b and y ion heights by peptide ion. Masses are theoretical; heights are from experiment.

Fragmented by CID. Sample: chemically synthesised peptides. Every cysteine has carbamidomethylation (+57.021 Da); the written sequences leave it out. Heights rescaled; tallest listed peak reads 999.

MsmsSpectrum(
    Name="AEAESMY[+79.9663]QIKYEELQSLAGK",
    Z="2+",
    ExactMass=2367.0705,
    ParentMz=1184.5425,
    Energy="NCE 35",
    mz_values=[388.2554,401.1667,475.2875,488.1987,603.3461,616.2569,619.2392,716.4301,753.9117,762.3098,826.8311,845.4727,862.2689,875.4266,883.3732,940.9468,947.4025,974.5153,984.4628,990.3275,1047.4604,1048.9841,1082.9790,1084.5027,1103.4115,1137.5786,1149.0240,1231.5065,1265.6736,1378.7577,1394.5698,1506.8163,1523.6124,1652.6550,1749.8459,1765.7390,1880.8864,1893.7976,1967.9185,1980.8297],
    intensity_values=[60,30,200,10,180,10,40,280,20,10,60,370,80,130,40,50,40,490,759,180,10,110,90,889,500,999,60,110,909,280,100,190,290,240,130,180,40,180,20,30],
    annotation=["y4","b4","y5","b5","y6","b10 2+","b6","y7","y13 2+","b12 2+","b13 2+","y8","b7","y14 2+","b14 2+","y15 2+","b15 2+","y9","y16 2+","b8","b17 2+","y17 2+","b18 2+","y18 2+","b9","y10","y19 2+","b10","y11","y12","b11","y13","b12","b13","y14","b14","y15","b15","y16","b16"]
)

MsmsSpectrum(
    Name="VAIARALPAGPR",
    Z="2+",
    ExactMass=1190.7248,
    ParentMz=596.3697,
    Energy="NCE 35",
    mz_values=[171.1128,175.1190,272.1717,284.1969,329.1932,341.2057,355.2340,396.7581,400.2303,419.2563,432.2767,454.7749,460.7874,497.2831,509.3138,511.3351,546.8354,582.3722,610.3671,681.4042,695.4563,792.5090,837.5054,863.5461,908.5425,920.5676,1017.6204],
    intensity_values=[10,40,80,80,60,40,80,40,70,70,30,80,20,999,30,390,80,120,360,939,859,120,30,480,20,509,150],
    annotation=["b2","y1","y2","b3","y3","y7 2+","b4","b8 2+","y4","y8 2+","b9 2+","y9 2+","b10 2+","y5","b11 2+","b5","y11 2+","b6","y6","y7","b7","b8","y8","b9","y9","b10","b11"]
)

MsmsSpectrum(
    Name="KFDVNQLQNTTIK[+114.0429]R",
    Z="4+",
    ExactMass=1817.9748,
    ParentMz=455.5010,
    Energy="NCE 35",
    mz_values=[175.1190,177.4518,209.1321,265.6741,276.1707,302.6581,316.1979,366.6874,391.1976,405.8983,417.2568,423.2294,423.7432,443.9126,476.9354,487.7725,490.2660,515.2778,530.3409,544.2802,564.3005,594.8040,604.3090,608.3439,631.3886,645.3279,665.3653,714.8995,732.4363,846.4792],
    intensity_values=[20,20,20,40,20,90,50,440,130,240,110,160,470,110,60,999,190,20,110,659,30,20,90,330,40,10,10,50,240,10],
    annotation=["y1","y3 3+","y2 2+","y3 2+","b2","b5 2+","y4 2+","b6 2+","b3","y9 3+","y2","b7 2+","y6 2+","y10 3+","y11 3+","y7 2+","b4","y12 3+","y3","b9 2+","y13 3+","b10 2+","b5","y9 2+","y4","b11 2+","y10 2+","y11 2+","y5","y6"]
)

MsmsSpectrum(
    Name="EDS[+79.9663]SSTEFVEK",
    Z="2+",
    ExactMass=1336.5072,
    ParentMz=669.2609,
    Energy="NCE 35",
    mz_values=[245.0768,276.1554,375.2238,376.6949,412.0752,522.2922,547.2261,586.1392,604.7396,651.3348,752.3825,816.2295,839.4146,926.4465,1062.3663,1093.4449,1191.4089],
    intensity_values=[20,130,160,20,20,440,20,20,10,999,190,20,180,50,10,50,10],
    annotation=["b2","y2","y3","y6 2+","b3","y4","y9 2+","b5","y10 2+","y5","y6","b7","y7","y8","b9","y9","b10"]
)

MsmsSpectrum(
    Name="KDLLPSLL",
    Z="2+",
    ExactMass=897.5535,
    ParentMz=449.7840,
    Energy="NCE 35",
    mz_values=[132.1019,244.1292,245.1860,332.2180,357.2133,384.2367,429.2708,470.2973,542.3548,567.3501,654.3821,655.4389,767.4662],
    intensity_values=[80,30,60,30,70,200,999,979,70,40,130,50,809],
    annotation=["y1","b2","y2","y3","b3","b7 2+","y4","b4","y5","b5","b6","y6","b7"]
)

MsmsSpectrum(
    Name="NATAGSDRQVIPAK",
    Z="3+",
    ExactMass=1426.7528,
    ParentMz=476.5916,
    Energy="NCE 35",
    mz_values=[158.1050,186.0873,287.1350,315.2027,358.1721,406.2610,415.1936,451.2097,507.2906,535.8013,571.3198,621.8437,657.3622],
    intensity_values=[40,90,30,20,10,20,30,10,20,140,519,999,40],
    annotation=["y3 2+","b2","b3","y3","b4","y7 2+","b5","b9 2+","y9 2+","y10 2+","y11 2+","y12 2+","y13 2+"]
)

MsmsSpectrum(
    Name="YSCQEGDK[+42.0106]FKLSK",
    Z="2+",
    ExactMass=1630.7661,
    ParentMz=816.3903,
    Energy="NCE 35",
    mz_values=[234.1448,251.1026,347.2289,396.7525,411.1333,454.2660,475.3239,482.7767,505.6978,539.1918,547.2980,579.2321,611.3273,622.3923,643.2795,668.2344,691.3427,699.8215,725.2559,734.8586,743.3376,792.4978,840.2828,907.5247,964.5462,1010.3884,1093.5887,1157.4568,1221.6473,1285.5518,1381.6780,1398.6359,1468.7101,1485.6678],
    intensity_values=[70,20,260,20,90,40,230,140,50,140,30,30,50,240,30,210,909,40,100,759,80,849,230,150,999,130,539,210,150,150,100,400,20,170],
    annotation=["y2","b2","y3","y6 2+","b3","y7 2+","y4","y8 2+","b8 2+","b4","y9 2+","b9 2+","y10 2+","y5","b10 2+","b5","y11 2+","b11 2+","b6","y12 2+","b12 2+","y6","b7","y7","y8","b8","y9","b9","y10","b10","y11","b11","y12","b12"]
)

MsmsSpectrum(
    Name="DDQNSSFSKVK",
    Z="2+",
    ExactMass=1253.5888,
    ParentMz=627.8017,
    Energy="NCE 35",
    mz_values=[231.0612,246.1812,359.1198,374.2762,448.7455,461.3082,473.1627,512.7747,554.7489,560.1947,570.2882,608.3766,647.2267,695.4086,782.4407,794.2952,881.3271,896.4836,1009.4221,1024.5422,1108.4906],
    intensity_values=[60,90,60,40,20,140,70,849,10,90,999,140,10,280,430,30,50,470,70,40,340],
    annotation=["b2","y2","b3","y3","y8 2+","y4","b4","y9 2+","b10 2+","b5","y10 2+","y5","b6","y6","y7","b7","b8","y8","b9","y9","b10"]
)

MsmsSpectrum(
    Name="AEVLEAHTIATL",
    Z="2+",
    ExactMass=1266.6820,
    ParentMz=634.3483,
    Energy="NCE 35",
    mz_values=[201.0870,233.1496,300.1554,304.1867,413.2395,482.7585,484.7742,518.3184,534.3084,542.2820,568.8010,598.8297,613.3192,655.3774,726.4145,750.3781,851.4258,855.4570,964.5098,968.5411,1035.5470,1067.6095,1136.5946],
    intensity_values=[30,220,70,130,40,50,30,130,70,50,999,20,50,40,90,30,30,110,470,70,639,50,70],
    annotation=["b2","y2","b3","y3","b4","b9 2+","y9 2+","y5","y10 2+","b5","b11 2+","y11 2+","b6","y6","y7","b7","b8","y8","b9","y9","b10","y10","b11"]
)

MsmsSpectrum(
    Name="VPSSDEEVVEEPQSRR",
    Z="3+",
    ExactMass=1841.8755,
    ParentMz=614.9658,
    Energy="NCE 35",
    mz_values=[197.1284,322.1854,386.7067,500.7621,550.2964,679.3389,736.8524,780.3685,823.8845,872.4108],
    intensity_values=[26,53,79,26,53,105,105,210,999,473],
    annotation=["b2","y5 2+","y6 2+","y8 2+","y9 2+","y11 2+","y12 2+","y13 2+","y14 2+","y15 2+"]
)

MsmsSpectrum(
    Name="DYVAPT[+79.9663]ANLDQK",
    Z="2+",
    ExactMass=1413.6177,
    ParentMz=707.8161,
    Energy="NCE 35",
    mz_values=[275.1714,279.0975,378.1660,390.1983,435.1919,449.2031,483.7182,503.2824,519.2368,546.2559,568.7710,617.3253,650.3027,688.3624,798.3069,869.3765,912.3499,966.4292,1025.4340,1037.4663,1136.5348,1140.4609,1268.5195],
    intensity_values=[40,320,480,60,30,310,100,40,200,10,250,130,80,30,30,70,20,999,30,470,50,60,20],
    annotation=["y2","b2","b3","y3","y7 2+","b4","y8 2+","y4","y9 2+","b5","y10 2+","y5","y11 2+","y6","b7","y7","b8","y8","b9","y9","y10","b10","b11"]
)

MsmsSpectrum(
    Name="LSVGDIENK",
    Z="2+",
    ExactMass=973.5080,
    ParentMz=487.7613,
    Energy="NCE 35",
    mz_values=[147.1128,201.1234,261.1557,300.1918,338.1690,357.2133,387.7032,390.1983,431.2193,472.2402,503.2824,585.3243,618.3093,675.3308,714.3668,774.3992,828.4098,861.4312],
    intensity_values=[20,280,90,40,10,70,420,90,120,160,110,50,180,979,60,999,40,250],
    annotation=["y1","b2","y2","b3","y6 2+","b4","y7 2+","y3","y8 2+","b5","y4","b6","y5","y6","b7","y7","b8","y8"]
)